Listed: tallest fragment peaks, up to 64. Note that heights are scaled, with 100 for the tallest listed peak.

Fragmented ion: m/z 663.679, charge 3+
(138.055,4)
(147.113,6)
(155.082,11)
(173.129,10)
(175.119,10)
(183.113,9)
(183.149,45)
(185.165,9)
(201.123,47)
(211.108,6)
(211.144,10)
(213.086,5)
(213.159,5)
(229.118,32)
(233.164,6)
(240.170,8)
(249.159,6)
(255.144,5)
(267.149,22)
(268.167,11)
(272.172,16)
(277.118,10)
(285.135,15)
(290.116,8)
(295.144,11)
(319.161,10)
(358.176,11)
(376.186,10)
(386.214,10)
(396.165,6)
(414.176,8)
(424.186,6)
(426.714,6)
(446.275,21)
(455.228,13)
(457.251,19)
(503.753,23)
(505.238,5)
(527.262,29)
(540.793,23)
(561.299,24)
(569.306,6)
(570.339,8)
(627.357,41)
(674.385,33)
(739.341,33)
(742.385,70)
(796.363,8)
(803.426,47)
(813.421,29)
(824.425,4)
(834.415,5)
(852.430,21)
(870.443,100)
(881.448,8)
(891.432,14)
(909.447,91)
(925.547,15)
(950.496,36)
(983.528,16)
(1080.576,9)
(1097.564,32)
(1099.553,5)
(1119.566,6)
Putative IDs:
#1 HFELPDLGPIGAN[Deamidated]GLANPR | 0.99
Modified residues: deamidation on N13
Explained intensity: 68%
Cleavages seen: 16 of 18
From protein: Homogentisate 1,2-dioxygenase (PSYICH_LOCUS9825, A0A9P0D0Z8)
Residues: 206-224
Taxon: Psylliodes chrysocephalus
Order not shown by the fragments: H1-F2, P5-D6
Labelled peaks:
155.082 GP internal
175.119 y1
183.149 LP-CO internal
201.123 DL-CO internal
211.144 LP internal
213.086 PD internal
229.118 DL internal
255.144 y2-NH3
268.167 LGP internal
272.172 y2
277.118 FE internal
285.135 b2
386.214 y3
396.165 b3-H2O
414.176 b3
426.714 b7 2+
455.228 b8 2+
457.251 y4
503.753 b9 2+
527.262 b4
540.793 y11 2+
569.306 y12 2+
570.339 y5
627.357 y6
739.341 b6
742.385 y7
813.421 y8
824.425 a7
834.415 b7-H2O
852.430 b7
870.443 y9
881.448 a8
891.432 b8-H2O
909.447 b8
983.528 y10
1080.576 y11

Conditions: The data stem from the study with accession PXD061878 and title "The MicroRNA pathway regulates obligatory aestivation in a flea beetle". Species: Psylliodes chrysocephalus. Sample details: material: whole body, adult females (pool of 4). The protease here was trypsin. For these measurements the instrument was Q Exactive and fragmentation was done by HCD.